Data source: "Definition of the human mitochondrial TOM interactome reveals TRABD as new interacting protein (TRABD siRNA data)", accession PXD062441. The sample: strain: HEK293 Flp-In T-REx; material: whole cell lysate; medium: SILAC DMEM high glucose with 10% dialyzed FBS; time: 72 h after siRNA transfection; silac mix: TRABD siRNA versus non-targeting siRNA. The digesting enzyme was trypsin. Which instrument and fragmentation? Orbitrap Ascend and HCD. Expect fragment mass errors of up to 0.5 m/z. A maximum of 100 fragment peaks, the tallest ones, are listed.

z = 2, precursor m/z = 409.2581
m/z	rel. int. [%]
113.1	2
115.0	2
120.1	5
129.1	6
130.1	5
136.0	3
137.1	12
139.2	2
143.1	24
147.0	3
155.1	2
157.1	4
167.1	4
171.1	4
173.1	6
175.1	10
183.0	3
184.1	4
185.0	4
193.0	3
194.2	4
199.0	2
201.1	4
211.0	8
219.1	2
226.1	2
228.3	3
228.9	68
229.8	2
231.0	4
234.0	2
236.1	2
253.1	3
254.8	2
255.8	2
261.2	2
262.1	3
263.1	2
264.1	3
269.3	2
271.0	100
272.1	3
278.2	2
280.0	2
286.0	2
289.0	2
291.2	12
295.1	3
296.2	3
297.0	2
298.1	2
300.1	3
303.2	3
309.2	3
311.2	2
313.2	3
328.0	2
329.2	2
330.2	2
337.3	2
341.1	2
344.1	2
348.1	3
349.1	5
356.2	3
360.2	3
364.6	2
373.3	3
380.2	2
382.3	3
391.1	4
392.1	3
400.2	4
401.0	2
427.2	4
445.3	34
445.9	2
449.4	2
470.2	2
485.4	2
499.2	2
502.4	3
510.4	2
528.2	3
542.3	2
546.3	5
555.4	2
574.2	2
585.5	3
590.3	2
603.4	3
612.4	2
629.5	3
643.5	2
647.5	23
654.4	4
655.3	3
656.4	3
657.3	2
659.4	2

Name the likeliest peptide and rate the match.
AVTTPGK(+8)K(+8) [firm, 99%]

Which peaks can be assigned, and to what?
  445.3 y4
  143.1 a2
  647.5 y6
  137.1 y1-H2O
  291.2 y2
  546.3 y5
  171.1 b2
  155.1 y1

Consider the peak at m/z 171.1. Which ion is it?
At m/z 171.1 the ion is b2, which denotes the first 2 residues (AV), charge 1+.

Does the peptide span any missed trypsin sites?
No missed sites.

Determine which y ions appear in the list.
y1, y2, y4, y5 and y6.